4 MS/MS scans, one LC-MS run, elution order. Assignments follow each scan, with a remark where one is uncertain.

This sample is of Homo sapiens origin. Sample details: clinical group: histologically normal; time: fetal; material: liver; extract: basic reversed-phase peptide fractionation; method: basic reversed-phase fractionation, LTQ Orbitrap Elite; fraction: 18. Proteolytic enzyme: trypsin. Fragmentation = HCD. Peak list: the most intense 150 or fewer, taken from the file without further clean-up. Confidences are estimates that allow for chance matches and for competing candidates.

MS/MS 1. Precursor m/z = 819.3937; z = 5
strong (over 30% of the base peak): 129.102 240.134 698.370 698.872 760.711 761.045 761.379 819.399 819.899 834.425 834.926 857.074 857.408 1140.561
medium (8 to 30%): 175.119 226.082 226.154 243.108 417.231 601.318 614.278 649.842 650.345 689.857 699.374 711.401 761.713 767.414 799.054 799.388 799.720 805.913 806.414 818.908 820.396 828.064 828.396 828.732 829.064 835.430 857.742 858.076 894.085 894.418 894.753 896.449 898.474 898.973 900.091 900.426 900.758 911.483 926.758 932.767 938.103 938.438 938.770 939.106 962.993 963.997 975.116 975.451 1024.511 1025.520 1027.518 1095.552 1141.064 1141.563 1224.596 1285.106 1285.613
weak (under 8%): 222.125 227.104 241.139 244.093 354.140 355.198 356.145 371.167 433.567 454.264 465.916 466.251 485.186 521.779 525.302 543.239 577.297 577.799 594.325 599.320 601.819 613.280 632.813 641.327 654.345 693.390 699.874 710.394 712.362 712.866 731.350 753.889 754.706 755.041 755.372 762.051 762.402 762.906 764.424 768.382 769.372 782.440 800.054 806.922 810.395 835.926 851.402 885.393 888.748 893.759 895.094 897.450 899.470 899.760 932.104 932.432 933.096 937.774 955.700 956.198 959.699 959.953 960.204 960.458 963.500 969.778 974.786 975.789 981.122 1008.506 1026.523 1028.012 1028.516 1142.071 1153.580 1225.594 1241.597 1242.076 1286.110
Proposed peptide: EKPKEVAENQQN(+0.98)QSSDPEEEKGSQPPPAAESQSSLRR, probability 0.30; EKPKEVAENQQNQ(+0.98)SSDPEEEKGSQPPPAAESQSSLRR, probability 0.30; EKPKEVAENQQNQSSDPEEEKGSQPPPAAESQSSLRR as its M+1 isotope, probability 0.25; EKPKEVAENQQ(+0.98)NQSSDPEEEKGSQPPPAAESQSSLRR, probability 0.05
Species: Homo sapiens
Peaks accounted for for the first candidate:
175.119 → y1
226.082 → int EN-H2O
226.154 → int KP
227.104 → int PE
240.134 → b2-H2O
241.139 → b2-H2O 13C
243.108 → int NQ
244.093 → int EN
355.198 → b3
356.145 → int PEE
371.167 → int NQQ
417.231 → y7++
433.567 → y12+++
454.264 → int PKEV
465.916 → y13+++
466.251 → y13+++ 13C
485.186 → int PEEE
525.302 → int PKEVA
577.297 → b10++
577.799 → b10++ 13C
594.325 → b5-H2O
599.320 → y17+++
601.318 → y11++
601.819 → y11++ 13C
613.280 → int PEEEK
632.813 → b11-NH3++
641.327 → b11++
649.842 → y12++
650.345 → y12++ 13C
654.345 → int PKEVAE
689.857 → y13-NH3++
693.390 → b6-H2O
698.370 → y13++
698.872 → y13++ 13C
699.374 → y13++ 13C2
699.874 → y13++ 13C3
711.401 → b6
753.889 → y14-NH3++
760.711 → y21+++
761.045 → y21+++ 13C
761.379 → y21+++ 13C2
761.713 → y21+++ 13C3
762.402 → y14++
762.906 → y14++ 13C
764.424 → b7-H2O
782.440 → b7
799.054 → y22+++
799.388 → y22+++ 13C
799.720 → y22+++ 13C2
800.054 → y22+++ 13C3
805.913 → y15++
806.414 → y15++ 13C
806.922 → y15++ 13C2
828.064 → y23+++
828.396 → y23+++ 13C
828.732 → y23+++ 13C2
829.064 → y23+++ 13C3
834.425 → y16++
834.926 → y16++ 13C
835.430 → y16++ 13C2
835.926 → y16++ 13C3
857.074 → y24+++
857.408 → y24+++ 13C
857.742 → y24+++ 13C2
858.076 → y24+++ 13C3
898.474 → y17++
898.973 → y17++ 13C
899.470 → y17++ 13C2
899.760 → y25+++
900.091 → y25+++ 13C
900.426 → y25+++ 13C2
900.758 → y25+++ 13C3
911.483 → b8
938.103 → y26+++
938.438 → y26+++ 13C
938.770 → y26+++ 13C2
939.106 → y26+++ 13C3
962.993 → y18++
963.500 → y18++ 13C
963.997 → y18++ 13C2
1008.506 → b9-NH3
1025.520 → b9
1026.523 → b9 13C
1027.518 → y19++
1028.012 → y19++ 13C
1028.516 → y19++ 13C2
1140.561 → y21++
1141.064 → y21++ 13C
1141.563 → y21++ 13C2
1142.071 → y21++ 13C3
1153.580 → b10
1241.597 → y23++
1285.106 → y24++
1285.613 → y24++ 13C
1286.110 → y24++ 13C2

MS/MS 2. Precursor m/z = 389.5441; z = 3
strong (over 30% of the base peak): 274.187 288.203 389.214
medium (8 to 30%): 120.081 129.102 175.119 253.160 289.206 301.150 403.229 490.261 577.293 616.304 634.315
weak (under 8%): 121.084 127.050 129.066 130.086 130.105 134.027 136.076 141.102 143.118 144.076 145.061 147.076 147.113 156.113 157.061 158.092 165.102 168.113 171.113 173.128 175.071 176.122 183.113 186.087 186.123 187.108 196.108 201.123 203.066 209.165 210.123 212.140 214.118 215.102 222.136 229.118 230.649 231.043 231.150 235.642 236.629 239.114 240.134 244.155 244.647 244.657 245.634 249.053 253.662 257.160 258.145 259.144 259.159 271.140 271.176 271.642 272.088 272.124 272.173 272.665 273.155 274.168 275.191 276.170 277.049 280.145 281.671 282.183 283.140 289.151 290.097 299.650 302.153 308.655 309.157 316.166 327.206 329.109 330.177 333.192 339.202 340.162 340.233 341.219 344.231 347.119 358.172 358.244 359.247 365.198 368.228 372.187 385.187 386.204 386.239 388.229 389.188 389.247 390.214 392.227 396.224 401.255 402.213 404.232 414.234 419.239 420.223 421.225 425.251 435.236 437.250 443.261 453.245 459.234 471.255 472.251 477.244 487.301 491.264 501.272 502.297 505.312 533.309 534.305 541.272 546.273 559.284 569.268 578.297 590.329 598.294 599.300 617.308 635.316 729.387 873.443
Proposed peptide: FKGSIGSSDIR, probability 0.99
Molecular formula: C50H83N15O17 | Calculated mass: 1165.6091 Da | Error: +1.1 ppm | Cleavages seen: 9 of 10 | Species: Homo sapiens | Residues whose order the peaks leave open: F1-K2
Peaks accounted for:
120.081 → immonium F
121.084 → immonium F 13C
127.050 → int GS-H2O
143.118 → int IG-CO
145.061 → int GS
147.076 → int SS-CO
157.061 → int SS-H2O
158.092 → y1-NH3
171.113 → int IG
173.128 → int SI-CO
175.071 → int SS
175.119 → y1
176.122 → y1 13C
183.113 → int SI-H2O
186.123 → int KG
201.123 → int SI
203.066 → int SD
229.118 → int DI
236.629 → y4-H2O++
240.134 → int GSI-H2O
245.634 → y4++
258.145 → int GSI
259.144 → b2-NH3
271.176 → y2-NH3
272.088 → int SSD-H2O
273.155 → int KGS
276.170 → b2
280.145 → y5-H2O++
288.203 → y2
289.151 → y5++
289.206 → y2 13C
290.097 → int SSD
308.655 → y6-H2O++
309.157 → y6-H2O++ 13C
316.166 → b3-NH3
330.177 → b7-H2O++
333.192 → b3
347.119 → int GSSD
365.198 → y7-H2O++
386.204 → y3-NH3
386.239 → int KGSI
392.227 → a4
402.213 → b4-H2O
403.229 → y3
404.232 → y3 13C
420.223 → b4
421.225 → b4 13C
472.251 → y4-H2O
490.261 → y4
491.264 → y4 13C
501.272 → y10-H2O++
505.312 → a5
533.309 → b5
559.284 → y5-H2O
577.293 → y5
578.297 → y5 13C
590.329 → b6
616.304 → y6-H2O
617.308 → y6-H2O 13C
634.315 → y6
635.316 → y6 13C
729.387 → y7-H2O
873.443 → y9-H2O

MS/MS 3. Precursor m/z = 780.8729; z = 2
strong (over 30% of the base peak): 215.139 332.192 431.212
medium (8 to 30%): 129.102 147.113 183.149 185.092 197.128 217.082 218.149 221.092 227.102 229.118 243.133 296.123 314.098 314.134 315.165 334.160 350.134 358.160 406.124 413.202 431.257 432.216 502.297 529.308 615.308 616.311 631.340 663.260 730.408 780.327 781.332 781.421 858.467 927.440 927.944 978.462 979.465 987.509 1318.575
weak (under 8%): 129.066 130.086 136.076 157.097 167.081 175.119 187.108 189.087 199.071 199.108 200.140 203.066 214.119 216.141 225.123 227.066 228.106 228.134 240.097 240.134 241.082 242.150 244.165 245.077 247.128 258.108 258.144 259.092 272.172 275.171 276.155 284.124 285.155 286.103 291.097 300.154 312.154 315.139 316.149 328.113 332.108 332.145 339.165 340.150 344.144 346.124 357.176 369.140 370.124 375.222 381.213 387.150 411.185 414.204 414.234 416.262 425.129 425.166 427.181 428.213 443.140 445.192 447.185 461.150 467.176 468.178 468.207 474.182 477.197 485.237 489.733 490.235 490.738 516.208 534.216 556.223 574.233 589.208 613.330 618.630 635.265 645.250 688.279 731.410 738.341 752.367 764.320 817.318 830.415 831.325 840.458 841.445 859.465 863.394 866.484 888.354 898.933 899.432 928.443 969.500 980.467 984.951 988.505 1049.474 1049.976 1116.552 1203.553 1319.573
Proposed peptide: LQ(+0.98)DSEEQVEAVNAK, probability 0.99
Molecular formula: C64H105N17O28 | Calculated mass: 1559.7315 Da | Error: -0.2 ppm | Cleavages seen: 12 of 13 | Species: Homo sapiens | Residues whose order the peaks leave open: L1-Q2
Peaks accounted for:
129.102 → y1-H2O
130.086 → y1-NH3
147.113 → y1
200.140 → y2-H2O
215.139 → a2
216.141 → a2 13C
218.149 → y2
225.123 → b2-H2O
243.133 → b2
285.155 → int AVN
300.154 → int VEA
314.098 → int Q(+0.98)DS-H2O
315.165 → y3-NH3
328.113 → int SEE-H2O
332.108 → int Q(+0.98)DS
332.192 → y3
339.165 → int EQV-H2O
340.150 → b3-H2O
346.124 → int SEE
357.176 → int EQV
358.160 → b3
369.140 → int EEQ-H2O
387.150 → int EEQ
414.234 → y4-NH3
427.181 → b4-H2O
428.213 → int QVEA
431.257 → y4
445.192 → b4
461.150 → int Q(+0.98)DSE
474.182 → int SEEQ
502.297 → y5
556.223 → b5-H2O
574.233 → b5
613.330 → y6-H2O
631.340 → y6
730.408 → y7
731.410 → y7 13C
840.458 → y8-H2O
841.445 → y8-NH3
858.467 → y8
859.465 → y8 13C
969.500 → y9-H2O
987.509 → y9
988.505 → y9 13C
1116.552 → y10

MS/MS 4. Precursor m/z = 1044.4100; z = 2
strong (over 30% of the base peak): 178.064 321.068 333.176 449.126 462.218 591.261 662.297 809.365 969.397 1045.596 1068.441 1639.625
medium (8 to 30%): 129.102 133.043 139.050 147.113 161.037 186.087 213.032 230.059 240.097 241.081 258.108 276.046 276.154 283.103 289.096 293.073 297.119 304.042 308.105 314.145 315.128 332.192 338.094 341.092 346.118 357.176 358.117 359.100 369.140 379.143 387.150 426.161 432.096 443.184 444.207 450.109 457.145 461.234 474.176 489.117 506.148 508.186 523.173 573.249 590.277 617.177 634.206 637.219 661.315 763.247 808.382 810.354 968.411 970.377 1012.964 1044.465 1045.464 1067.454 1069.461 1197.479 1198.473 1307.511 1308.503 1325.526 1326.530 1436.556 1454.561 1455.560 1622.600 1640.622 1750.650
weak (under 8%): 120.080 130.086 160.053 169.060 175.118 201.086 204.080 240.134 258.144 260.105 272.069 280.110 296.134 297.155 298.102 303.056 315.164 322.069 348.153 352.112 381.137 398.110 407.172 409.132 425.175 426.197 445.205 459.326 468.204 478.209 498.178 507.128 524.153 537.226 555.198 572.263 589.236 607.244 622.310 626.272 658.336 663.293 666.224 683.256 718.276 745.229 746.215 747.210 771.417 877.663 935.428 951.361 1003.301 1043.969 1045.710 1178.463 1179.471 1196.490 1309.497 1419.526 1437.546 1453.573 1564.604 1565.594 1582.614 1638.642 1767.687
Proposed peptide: C(+57.02)C(+57.02)QGQEQEVC(+57.02)FAEEGQ(+0.98)K, probability 0.99
Molecular formula: C82H126N24O34S3 | Calculated mass: 2086.8030 Da | Error: +1.2 ppm | Cleavages seen: 13 of 16 | Species: Homo sapiens | Residues whose order the peaks leave open: Q7-V9
Peaks accounted for:
120.080 → immonium F
129.102 → y1-H2O
130.086 → y1-NH3
133.043 → a1
147.113 → y1
258.144 → y2-H2O
276.154 → y2
293.073 → a2
297.119 → int GQE-H2O
303.056 → b2-H2O
314.145 → int QGQ
315.128 → int GQE
315.164 → y3-H2O
321.068 → b2
322.069 → b2 13C
333.176 → y3
346.118 → int C(+57.02)QG
348.153 → int FAE
357.176 → int QEV
369.140 → int EQE-H2O
379.143 → int C(+57.02)FA
387.150 → int EQE
407.172 → int VC(+57.02)F
432.096 → b3-NH3
443.184 → int QGQE
444.207 → y4-H2O
449.126 → b3
462.218 → y4
474.176 → int C(+57.02)QGQ
478.209 → int VC(+57.02)FA
489.117 → b4-NH3
506.148 → b4
508.186 → int C(+57.02)FAE
573.249 → y5-H2O
591.261 → y5
617.177 → b5-NH3
634.206 → b5
662.297 → y6
746.215 → b6-NH3
763.247 → b6
809.365 → y7
969.397 → y8